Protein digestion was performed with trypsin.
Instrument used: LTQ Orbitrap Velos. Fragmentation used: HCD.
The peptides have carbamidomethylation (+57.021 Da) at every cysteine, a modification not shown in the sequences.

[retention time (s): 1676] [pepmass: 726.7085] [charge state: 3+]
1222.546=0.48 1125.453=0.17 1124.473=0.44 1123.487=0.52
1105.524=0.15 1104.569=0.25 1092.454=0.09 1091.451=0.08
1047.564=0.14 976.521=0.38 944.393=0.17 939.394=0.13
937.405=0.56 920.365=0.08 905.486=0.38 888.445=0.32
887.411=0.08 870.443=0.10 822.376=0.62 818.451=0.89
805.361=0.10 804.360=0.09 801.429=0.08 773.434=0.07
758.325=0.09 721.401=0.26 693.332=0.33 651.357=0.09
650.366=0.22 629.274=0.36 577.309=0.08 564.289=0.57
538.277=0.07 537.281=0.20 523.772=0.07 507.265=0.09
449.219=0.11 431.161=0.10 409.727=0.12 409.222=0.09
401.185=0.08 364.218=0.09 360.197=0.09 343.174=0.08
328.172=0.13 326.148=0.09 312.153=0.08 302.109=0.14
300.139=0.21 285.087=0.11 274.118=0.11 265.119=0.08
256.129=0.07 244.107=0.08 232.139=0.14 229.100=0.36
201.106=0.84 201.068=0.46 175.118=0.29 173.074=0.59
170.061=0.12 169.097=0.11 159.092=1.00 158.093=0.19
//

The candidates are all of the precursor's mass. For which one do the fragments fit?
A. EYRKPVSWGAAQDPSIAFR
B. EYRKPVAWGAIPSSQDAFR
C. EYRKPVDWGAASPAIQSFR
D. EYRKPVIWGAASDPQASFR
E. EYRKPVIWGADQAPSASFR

The peptide is EYRKPVDWGAASPAIQSFR (C).

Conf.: 99%
Assignments: 175.118 [y1], 409.222 [y3], 537.281 [y4], 650.366 [y5], 721.401 [y6], 818.451 [y7], 409.727 [y7^2], 905.486 [y8], 976.521 [y9], 1047.564 [y10], 1104.569 [y11], 449.219 [b3], 577.309 [b4], 773.434 [b6], 888.445 [b7], 158.093 [y1-NH3], 801.429 [y7-NH3], 870.443 [b7-H2O], 265.119 [a2], 256.129 [ASP internal], 401.185 [VDW internal], 159.092 [W immonium]